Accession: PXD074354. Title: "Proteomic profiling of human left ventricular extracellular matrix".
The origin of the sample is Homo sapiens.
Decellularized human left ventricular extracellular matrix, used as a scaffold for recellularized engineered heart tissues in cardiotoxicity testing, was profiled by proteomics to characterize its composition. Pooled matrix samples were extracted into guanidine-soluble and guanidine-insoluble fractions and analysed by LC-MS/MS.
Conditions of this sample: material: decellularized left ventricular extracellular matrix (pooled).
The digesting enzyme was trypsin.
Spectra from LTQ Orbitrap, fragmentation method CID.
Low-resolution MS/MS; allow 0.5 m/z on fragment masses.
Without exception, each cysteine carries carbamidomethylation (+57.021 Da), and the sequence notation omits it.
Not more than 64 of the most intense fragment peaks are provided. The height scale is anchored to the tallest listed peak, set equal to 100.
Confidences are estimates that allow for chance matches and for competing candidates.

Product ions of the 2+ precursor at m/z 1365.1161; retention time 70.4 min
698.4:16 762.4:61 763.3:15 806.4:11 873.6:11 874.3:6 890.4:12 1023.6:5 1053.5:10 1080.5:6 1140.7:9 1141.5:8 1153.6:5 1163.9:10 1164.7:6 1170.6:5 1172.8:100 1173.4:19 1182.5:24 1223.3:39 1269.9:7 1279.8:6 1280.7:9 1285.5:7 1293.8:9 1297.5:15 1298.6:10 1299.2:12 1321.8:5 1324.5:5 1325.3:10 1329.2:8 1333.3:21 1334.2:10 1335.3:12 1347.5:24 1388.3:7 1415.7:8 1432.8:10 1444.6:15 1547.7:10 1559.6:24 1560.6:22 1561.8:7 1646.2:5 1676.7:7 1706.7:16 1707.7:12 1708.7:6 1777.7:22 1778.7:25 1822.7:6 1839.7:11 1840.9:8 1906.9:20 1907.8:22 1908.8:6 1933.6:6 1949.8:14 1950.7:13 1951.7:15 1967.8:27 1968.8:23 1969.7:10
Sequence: VANTPSGPVEAFDFDEYQPEM[Oxidation]LEK 0.75; or VANTPSGPVEAFDFDEYQP[Oxidation]EMLEK 0.25
Too few site-determining ions to place the modification firmly.
From protein: Collagen alpha-3(VI) chain (COL6A3, P12111)
Residues: 1890-1913
Explained peaks for the leading candidate: 762.4 = y6, 890.4 = y7 +Q, 1053.5 = y8 +Y, 1182.5 = y9 +E, 1297.5 = y10 +D, 1444.6 = y11 +F, 1559.6 = y12 +D, 1706.7 = y13 +F, 1777.7 = y14 +A, 1906.9 = y15 +E, 1080.5 = y18 2+ +GPV, 1172.8 = y20 2+ +PS, 1223.3 = y21 2+ +T, 1023.6 = b11, 1170.6 = b12 +F, 1285.5 = b13 +D, 1547.7 = b15 +FD, 1676.7 = b16 +E, 1839.7 = b17 +Y, 1967.8 = b18 +Q, 806.4 = b9-NH3, 1153.6 = b12-NH3, 1415.7 = b14-NH3, 1822.7 = b17-NH3, 1949.8 = b18-H2O, 763.3 = y6 13C, 1298.6 = y10 13C, 1560.6 = y12 13C, 1707.7 = y13 13C, 1778.7 = y14 13C, 1840.9 = b17 13C, 1907.8 = y15 13C, 1950.7 = b18-H2O 13C, 1968.8 = b18 13C